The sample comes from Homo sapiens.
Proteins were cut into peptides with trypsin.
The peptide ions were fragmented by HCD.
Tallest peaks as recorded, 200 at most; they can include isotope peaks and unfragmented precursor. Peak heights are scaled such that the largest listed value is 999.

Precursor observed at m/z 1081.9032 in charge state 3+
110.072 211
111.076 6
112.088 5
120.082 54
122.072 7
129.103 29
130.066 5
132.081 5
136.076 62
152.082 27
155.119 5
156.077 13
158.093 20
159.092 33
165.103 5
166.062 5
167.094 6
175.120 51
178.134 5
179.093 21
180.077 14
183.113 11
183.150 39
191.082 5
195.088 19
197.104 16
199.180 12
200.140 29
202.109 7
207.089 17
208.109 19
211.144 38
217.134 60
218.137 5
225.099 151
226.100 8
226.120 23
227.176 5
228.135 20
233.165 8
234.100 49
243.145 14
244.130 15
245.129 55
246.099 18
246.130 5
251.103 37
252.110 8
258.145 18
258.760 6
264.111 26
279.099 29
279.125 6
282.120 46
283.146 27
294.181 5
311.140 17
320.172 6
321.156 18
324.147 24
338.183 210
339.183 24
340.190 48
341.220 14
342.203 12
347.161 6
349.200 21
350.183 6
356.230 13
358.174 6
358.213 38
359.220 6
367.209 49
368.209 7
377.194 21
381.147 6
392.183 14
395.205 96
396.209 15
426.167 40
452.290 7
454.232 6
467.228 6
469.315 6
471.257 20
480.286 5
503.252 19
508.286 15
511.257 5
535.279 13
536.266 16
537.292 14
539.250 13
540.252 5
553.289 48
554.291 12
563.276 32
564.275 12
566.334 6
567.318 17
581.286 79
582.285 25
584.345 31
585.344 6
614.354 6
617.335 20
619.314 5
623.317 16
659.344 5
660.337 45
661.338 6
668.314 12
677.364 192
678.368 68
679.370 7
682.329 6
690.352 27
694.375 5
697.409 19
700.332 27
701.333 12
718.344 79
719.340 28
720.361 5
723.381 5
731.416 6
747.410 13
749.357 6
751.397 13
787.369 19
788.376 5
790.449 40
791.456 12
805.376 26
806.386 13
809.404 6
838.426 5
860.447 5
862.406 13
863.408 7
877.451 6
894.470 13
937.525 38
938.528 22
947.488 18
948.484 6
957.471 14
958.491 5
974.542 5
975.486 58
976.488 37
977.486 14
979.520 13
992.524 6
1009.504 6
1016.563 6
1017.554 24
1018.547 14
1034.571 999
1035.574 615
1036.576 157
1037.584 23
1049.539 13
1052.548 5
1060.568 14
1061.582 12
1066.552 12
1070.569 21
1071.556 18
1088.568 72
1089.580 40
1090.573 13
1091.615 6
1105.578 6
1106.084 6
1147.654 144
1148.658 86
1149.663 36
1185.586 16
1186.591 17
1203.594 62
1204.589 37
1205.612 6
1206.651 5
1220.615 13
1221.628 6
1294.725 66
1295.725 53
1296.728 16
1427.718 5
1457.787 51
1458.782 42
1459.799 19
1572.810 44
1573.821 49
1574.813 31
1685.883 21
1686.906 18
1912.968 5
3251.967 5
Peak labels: 110.072 -> imm. H, 111.076 -> imm. H iso1, 112.088 -> imm. R-17, 120.082 -> imm. F, 136.076 -> imm. Y, 158.093 -> y(1)-17, 159.092 -> imm. W, 175.120 -> y(1), 183.150 -> IP-28 internal, 197.104 -> a(2), 199.180 -> LI-28 internal, 200.140 -> NL-28 internal, 207.089 -> b(2)-18, 211.144 -> IP internal, 217.134 -> PF-28 internal, 218.137 -> PF-28 internal iso1, 225.099 -> b(2), 226.100 -> b(2) iso1, 227.176 -> LI internal, 228.135 -> NL internal, 243.145 -> KN internal, 244.130 -> DK internal, 245.129 -> PF internal, 246.130 -> PF internal iso1, 251.103 -> DY-28 internal, 258.145 -> SGL internal, 264.111 -> b(3)-18, 279.099 -> DY internal, 282.120 -> b(3), 283.146 -> YF-28 internal, 311.140 -> YF internal, 320.172 -> y(2)-18, 321.156 -> y(2)-17, 324.147 -> WH internal, 338.183 -> y(2), 340.190 -> PLE internal, 341.220 -> NLI internal, 342.203 -> LID internal, 356.230 -> KNL internal, 358.174 -> DKN internal, 358.213 -> FIP internal, 359.220 -> FIP internal iso1, 367.209 -> a(4), 368.209 -> a(4) iso1, 377.194 -> b(4)-18, 392.183 -> IDY internal, 395.205 -> b(4), 396.209 -> b(4) iso1, 426.167 -> DYF internal, 467.228 -> y(3), 469.315 -> KNLI internal, 471.257 -> IDKN internal, 503.252 -> PLEY internal, 539.250 -> IDYF internal, 540.252 -> IDYF internal iso1, 553.289 -> a(5), 554.291 -> a(5) iso1, 563.276 -> b(5)-18, 564.275 -> b(5)-18 iso1, 581.286 -> b(5), 582.285 -> b(5) iso1, 660.337 -> y(5)-17, 661.338 -> y(5)-17 iso1, 677.364 -> y(5), 678.368 -> y(5) iso1, 679.370 -> y(5) iso2, 690.352 -> a(6), 700.332 -> b(6)-18, 701.333 -> b(6)-18 iso1, 718.344 -> b(6), 787.369 -> b(7)-18, 788.376 -> b(7)-18 iso1, 790.449 -> y(6), 791.456 -> y(6) iso1, 805.376 -> b(7), 806.386 -> b(7) iso1, 862.406 -> b(8), 863.408 -> b(8) iso1, 937.525 -> y(7), 938.528 -> y(7) iso1, 947.488 -> a(9), 948.484 -> a(9) iso1, 957.471 -> b(9)-18, 975.486 -> b(9), 976.488 -> b(9) iso1, 977.486 -> b(9) iso2, 1016.563 -> y(8)-18, 1034.571 -> y(8), 1035.574 -> y(8) iso1, 1036.576 -> y(8) iso2, 1037.584 -> y(8) iso3, 1060.568 -> a(10), 1088.568 -> b(10), 1089.580 -> b(10) iso1, 1105.578 -> b(19)(2+), 1106.084 -> b(19)(2+) iso1, 1147.654 -> y(9), 1148.658 -> y(9) iso1, 1149.663 -> y(9) iso2, 1185.586 -> b(11)-18, 1186.591 -> b(11)-18 iso1, 1203.594 -> b(11), 1204.589 -> b(11) iso1, 1294.725 -> y(10), 1295.725 -> y(10) iso1, 1296.728 -> y(10) iso2, 1427.718 -> b(13)-18, 1457.787 -> y(11), 1458.782 -> y(11) iso1, 1572.810 -> y(12), 1573.821 -> y(12) iso1, 1574.813 -> y(12) iso2
Best candidate: HSGLWHSGLIDKNLIDYFIPFLPLEYR (0.99)
Molecular formula: C156H227N37O39; Explained intensity: 85%; Source protein: Torsin-1B (TOR1B, O14657); Precursor neutral mass: 3242.688 Da; Order not fixed by the main ion series: H1-S2, K12-I15, P23-L24